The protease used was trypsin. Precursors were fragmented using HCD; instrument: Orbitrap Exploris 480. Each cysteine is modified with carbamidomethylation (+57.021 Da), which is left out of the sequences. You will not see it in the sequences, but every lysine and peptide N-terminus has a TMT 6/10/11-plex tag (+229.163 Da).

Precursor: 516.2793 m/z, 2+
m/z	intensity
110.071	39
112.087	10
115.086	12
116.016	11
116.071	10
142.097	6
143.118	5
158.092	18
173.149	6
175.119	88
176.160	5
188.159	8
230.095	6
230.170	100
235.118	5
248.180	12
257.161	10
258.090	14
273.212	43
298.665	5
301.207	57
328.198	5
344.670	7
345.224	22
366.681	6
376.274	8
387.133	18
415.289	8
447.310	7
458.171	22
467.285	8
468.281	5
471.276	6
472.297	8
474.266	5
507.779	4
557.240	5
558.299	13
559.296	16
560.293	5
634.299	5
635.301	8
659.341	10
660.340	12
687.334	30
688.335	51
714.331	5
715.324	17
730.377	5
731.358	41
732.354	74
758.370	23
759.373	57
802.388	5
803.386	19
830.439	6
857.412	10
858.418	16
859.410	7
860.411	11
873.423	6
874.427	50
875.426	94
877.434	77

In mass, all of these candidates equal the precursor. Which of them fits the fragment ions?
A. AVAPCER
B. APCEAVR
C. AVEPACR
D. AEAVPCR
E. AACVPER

Option B: APCEAVR. Matched b and y ions stand at 3 for A, 8 for B, 3 for C, 3 for D and 3 for E.

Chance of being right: 99%
Explained peaks:
| m/z | ion |
|---|---|
| 112.09 | imm(R-NH3) |
| 158.09 | y1-NH3 |
| 175.12 | y1 |
| 230.17 | whole tag |
| 257.16 | y2-NH3 |
| 273.21 | a1 |
| 301.21 | b1 |
| 328.20 | y3-NH3 |
| 345.22 | y3 |
| 387.13 | PCE internal |
| 458.17 | PCEA internal |
| 474.27 | y4 |
| 557.24 | PCEAV internal |
| 634.30 | y5 |
| 659.34 | a4 |
| 687.33 | b4 |
| 714.33 | y6-NH3 |
| 730.38 | a5 |
| 731.36 | y6 |
| 758.37 | b5 |